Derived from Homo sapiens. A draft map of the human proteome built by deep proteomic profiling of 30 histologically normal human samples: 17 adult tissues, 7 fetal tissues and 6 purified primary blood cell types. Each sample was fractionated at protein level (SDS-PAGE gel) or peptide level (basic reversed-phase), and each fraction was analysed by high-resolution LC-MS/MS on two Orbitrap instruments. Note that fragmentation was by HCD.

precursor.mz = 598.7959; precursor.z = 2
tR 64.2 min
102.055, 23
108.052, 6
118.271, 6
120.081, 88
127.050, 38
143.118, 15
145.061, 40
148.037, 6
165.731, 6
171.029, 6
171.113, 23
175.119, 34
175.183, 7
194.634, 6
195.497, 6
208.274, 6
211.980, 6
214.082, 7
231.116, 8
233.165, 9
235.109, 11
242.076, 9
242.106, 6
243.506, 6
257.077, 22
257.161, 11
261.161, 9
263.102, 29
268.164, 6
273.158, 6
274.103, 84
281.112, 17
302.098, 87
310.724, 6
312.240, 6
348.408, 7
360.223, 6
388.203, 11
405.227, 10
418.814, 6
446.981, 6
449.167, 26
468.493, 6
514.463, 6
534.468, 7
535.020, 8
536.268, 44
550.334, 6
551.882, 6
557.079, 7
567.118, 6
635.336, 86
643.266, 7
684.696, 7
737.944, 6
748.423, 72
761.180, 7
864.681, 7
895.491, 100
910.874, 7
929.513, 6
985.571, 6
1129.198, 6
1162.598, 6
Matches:
  [Carbamyl]-EEFLVMMVR - almost certain
Modifications: carbamylation on the N-terminus; Formula: C52H85N13O15S2; Error: +3.6 ppm; Matched intensity: 64%; Protein match: Troponin C, skeletal muscle (TNNC2, P02585); Location: 74-82; Order not shown by the fragments: E1-E2, M7-V8
Marked peaks: y7 at 895.49, immonium F at 120.08, b2 at 302.10, y5 at 635.34, a2 at 274.10, y6 at 748.42, y4 at 536.27, a1 at 145.06, y1 at 175.12, b3 at 449.17, immonium E at 102.06, y2-NH3 at 257.16, y3-NH3 at 388.20, y3 at 405.23, internal-FL-CO at 233.17, internal-FL at 261.16, internal-VM at 231.12